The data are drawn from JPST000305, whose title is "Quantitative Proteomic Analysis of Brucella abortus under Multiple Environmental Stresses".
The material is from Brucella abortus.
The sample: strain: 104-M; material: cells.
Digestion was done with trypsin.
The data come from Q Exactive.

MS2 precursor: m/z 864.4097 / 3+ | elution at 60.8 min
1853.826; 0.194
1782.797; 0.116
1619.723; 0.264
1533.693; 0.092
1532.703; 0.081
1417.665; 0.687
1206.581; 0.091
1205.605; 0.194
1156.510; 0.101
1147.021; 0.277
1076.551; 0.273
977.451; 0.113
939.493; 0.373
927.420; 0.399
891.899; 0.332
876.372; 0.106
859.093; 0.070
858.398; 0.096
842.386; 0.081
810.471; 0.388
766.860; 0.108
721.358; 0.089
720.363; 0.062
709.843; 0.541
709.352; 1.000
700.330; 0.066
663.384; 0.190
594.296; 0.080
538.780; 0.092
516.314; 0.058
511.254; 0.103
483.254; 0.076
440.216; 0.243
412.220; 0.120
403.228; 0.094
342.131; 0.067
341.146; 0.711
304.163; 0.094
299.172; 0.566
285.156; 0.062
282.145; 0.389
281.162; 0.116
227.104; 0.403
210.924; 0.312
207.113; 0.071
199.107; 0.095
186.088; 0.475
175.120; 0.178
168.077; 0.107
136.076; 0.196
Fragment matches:
175.120  y1 +R
304.163  y2 +E
403.228  y3 +V
516.314  y4 +L
663.384  y5 +F
939.493  y7 +EF
1076.551  y8 +H
538.780  y8++
1205.605  y9 +E
1417.665  y11 +PD
709.352  y11++
1532.703  y12 +D
766.860  y12++
1619.723  y13 +S
1782.797  y14 +Y
891.899  y14++
1853.826  y15 +A
927.420  y15++
1147.021  y19++
186.088  b2 +QG
299.172  b3 +L
594.296  y9-H2O++
700.330  y11-H2O++
168.077  b2-H2O
281.162  b3-H2O
282.145  b3-NH3
720.363  b7-H2O
721.358  b7-NH3
1156.510  b11-H2O
858.398  precursor-H2O+++
199.107  int PE-CO
227.104  int PE
285.156  int NVA
341.146  int PEN
342.131  int PDE
440.216  int PENV
511.254  int PENVA
136.076  Y immonium
Putative peptide: QGLPENVAYSDPDEHEFFLVER
Posterior probability: 0.99
Modified residues: none; Calculated monoisotopic mass: 2590.1976 Da; Explained intensity: 81%; Cleavages seen: 15 of 21; Protein: site-specific DNA-methyltransferase (adenine-specific) (hsdM, Q578W4); Species: Brucella abortus